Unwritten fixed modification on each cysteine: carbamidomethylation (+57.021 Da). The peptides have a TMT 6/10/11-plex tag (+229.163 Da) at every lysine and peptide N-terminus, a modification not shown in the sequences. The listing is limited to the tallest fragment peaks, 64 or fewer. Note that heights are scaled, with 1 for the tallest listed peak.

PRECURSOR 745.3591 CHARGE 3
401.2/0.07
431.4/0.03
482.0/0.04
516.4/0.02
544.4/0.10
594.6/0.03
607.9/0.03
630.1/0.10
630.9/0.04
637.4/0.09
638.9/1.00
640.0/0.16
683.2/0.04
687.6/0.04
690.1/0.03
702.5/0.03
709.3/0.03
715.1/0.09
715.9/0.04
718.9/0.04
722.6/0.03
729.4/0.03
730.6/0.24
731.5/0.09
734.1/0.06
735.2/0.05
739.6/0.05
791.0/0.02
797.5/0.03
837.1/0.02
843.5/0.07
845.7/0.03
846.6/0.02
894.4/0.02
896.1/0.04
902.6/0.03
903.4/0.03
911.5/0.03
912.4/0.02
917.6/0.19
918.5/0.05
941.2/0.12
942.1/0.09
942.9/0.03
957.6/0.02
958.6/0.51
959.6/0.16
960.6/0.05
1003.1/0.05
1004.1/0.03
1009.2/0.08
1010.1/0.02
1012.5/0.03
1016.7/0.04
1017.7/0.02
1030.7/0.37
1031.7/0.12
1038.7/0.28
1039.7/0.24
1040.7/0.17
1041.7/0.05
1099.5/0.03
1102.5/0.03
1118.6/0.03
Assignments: 401.2 = y(3); 638.9 = y(10)^2; 902.6 = y(14)^2; 431.4 = b(3); 544.4 = b(4); 843.5 = b(6); 958.6 = b(7); 1118.6 = b(8); 917.6 = b(14)^2; 1030.7 = b(16)^2; 637.4 = y(5)-NH3; 959.6 = b(7) isotope
Putative peptide: GGSLWLN(deam)CSTNCPRPER
Estimated probability: 0.98
Next best: n/a
Modifications: deamidation on N7 | Molecular formula: C90[13C]4H149N28[15N]O30S2 | Theoretical neutral mass: 2233.0571 Da | Mass error: -0.7 ppm | Share of listed intensity explained: 46% | Bonds covered: 7 of 16 | Measured neutral mass: 2233.055 Da | Order taken from the database: G1-S3, W5-L6, S9-R14, P15-E16

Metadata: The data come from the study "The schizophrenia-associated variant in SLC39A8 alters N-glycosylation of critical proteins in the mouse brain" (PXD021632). Recorded for this sample: organism: Mus musculus; material: cerebral cortex; time: adult; extract: N-glycopeptides (HILIC and multi-lectin enrichment, PNGase F deglycosylated); fraction: 11. The protease here was trypsin. Mass spectrometer: Orbitrap Fusion Lumos. Fragmentation method: CID. MS2 resolution: low (0.5 m/z tolerance).